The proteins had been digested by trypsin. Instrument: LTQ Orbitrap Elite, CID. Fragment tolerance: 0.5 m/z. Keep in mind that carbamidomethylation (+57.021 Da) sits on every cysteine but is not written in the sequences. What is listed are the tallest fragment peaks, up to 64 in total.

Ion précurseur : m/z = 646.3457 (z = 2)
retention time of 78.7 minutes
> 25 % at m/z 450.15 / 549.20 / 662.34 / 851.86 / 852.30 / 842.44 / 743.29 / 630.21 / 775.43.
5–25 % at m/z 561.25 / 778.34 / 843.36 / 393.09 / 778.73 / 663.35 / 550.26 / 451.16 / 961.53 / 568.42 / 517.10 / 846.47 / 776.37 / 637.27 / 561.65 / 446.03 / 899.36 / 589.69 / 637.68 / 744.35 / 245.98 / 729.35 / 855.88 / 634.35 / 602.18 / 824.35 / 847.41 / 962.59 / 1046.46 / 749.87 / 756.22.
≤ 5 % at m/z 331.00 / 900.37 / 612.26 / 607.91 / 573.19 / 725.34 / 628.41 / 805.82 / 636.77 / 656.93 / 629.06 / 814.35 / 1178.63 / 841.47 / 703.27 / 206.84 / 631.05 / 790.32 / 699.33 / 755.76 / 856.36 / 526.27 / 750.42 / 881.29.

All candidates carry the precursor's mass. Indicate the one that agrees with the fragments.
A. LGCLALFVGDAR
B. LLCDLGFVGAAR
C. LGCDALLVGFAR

C (LGCDALLVGFAR).

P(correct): 99%
Assignments: 245.98 -> y2, 331.00 -> b3, 393.09 -> y3, 446.03 -> b4, 450.15 -> y4, 451.16 -> y4 isotope, 517.10 -> b5, 549.20 -> y5, 550.26 -> y5 isotope, 561.25 -> y10²⁺, 589.69 -> y11²⁺, 602.18 -> a6, 612.26 -> b6-H2O, 630.21 -> b6, 631.05 -> b6 isotope, 637.27 -> precursor-H2O²⁺, 662.34 -> y6, 663.35 -> y6 isotope, 725.34 -> b7-H2O, 743.29 -> b7, 744.35 -> b7 isotope, 775.43 -> y7, 776.37 -> y7 isotope, 814.35 -> a8, 824.35 -> b8-H2O, 842.44 -> b8, 843.36 -> b8 isotope, 846.47 -> y8, 847.41 -> y8 isotope, 881.29 -> b9-H2O, 899.36 -> b9, 900.37 -> b9 isotope, 961.53 -> y9, 962.59 -> y9 isotope, 1046.46 -> b10, 1178.63 -> y11